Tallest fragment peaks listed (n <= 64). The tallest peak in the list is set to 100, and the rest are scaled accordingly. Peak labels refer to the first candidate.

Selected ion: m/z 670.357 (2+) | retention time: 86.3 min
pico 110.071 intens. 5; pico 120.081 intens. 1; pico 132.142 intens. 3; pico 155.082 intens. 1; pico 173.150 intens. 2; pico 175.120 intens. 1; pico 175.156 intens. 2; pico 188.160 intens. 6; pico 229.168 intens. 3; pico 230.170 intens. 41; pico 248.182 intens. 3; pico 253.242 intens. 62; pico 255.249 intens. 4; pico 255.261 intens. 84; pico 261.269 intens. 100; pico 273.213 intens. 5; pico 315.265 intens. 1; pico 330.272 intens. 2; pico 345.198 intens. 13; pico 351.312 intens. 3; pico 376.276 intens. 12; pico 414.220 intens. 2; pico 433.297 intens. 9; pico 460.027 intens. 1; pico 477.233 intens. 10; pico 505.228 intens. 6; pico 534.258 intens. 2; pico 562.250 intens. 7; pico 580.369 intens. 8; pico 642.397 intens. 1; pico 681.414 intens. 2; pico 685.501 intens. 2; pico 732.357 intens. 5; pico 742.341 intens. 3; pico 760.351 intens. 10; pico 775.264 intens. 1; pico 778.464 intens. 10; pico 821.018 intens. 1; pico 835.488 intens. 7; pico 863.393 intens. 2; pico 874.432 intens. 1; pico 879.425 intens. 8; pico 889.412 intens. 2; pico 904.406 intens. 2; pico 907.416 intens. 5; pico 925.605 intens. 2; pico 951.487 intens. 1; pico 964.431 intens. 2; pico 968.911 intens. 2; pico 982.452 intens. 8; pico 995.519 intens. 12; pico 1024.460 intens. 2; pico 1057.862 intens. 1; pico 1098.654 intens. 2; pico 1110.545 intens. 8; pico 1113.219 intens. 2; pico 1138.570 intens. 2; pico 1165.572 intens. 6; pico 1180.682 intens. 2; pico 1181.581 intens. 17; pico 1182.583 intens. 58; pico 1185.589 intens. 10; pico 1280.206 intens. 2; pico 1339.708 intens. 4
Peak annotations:
376.28: y1
433.30: y2
580.37: y3
681.41: y4
778.46: y5
835.49: y6
995.52: y7
345.20: b1
505.23: b2
562.25: b3
760.35: b5
907.42: b6
742.34: b5-H2O
889.41: b6-H2O
477.23: a2
534.26: a3
732.36: a5
879.43: a6
1339.71: prec
120.08: imm F
230.17: cleaved tag
Candidate peptides:
  [+229.1629]-DC[+57.0215]GPTFGK[+229.1629], 0.99
Modifications: a TMT 6/10/11-plex tag on the N-terminus, carbamidomethylation on C2 and a TMT 6/10/11-plex tag on K8
Molecular formula: C53[13C]8H96N12[15N]2O17S
Theoretical neutral mass: 1338.7008 Da
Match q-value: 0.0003
From protein: TLDc domain-containing protein (MGAL_10B090142, A0A8B6D4H3)
Organism: Mytilus galloprovincialis
Neutral mass: 1338.699 Da

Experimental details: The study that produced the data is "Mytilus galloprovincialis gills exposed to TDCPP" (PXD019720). The sample was obtained from Mytilus galloprovincialis. Sample details: run type: fraction series; material: gills; mixed conditions: control, solvent control (acetone) and TDCPP 10 µg/L at 7 and 28 days; extract: high pH reversed-phase peptide fraction; fraction: fraction 4. Protease for the digest: trypsin. The mass spectrometer used for acquisition was LTQ Orbitrap Elite.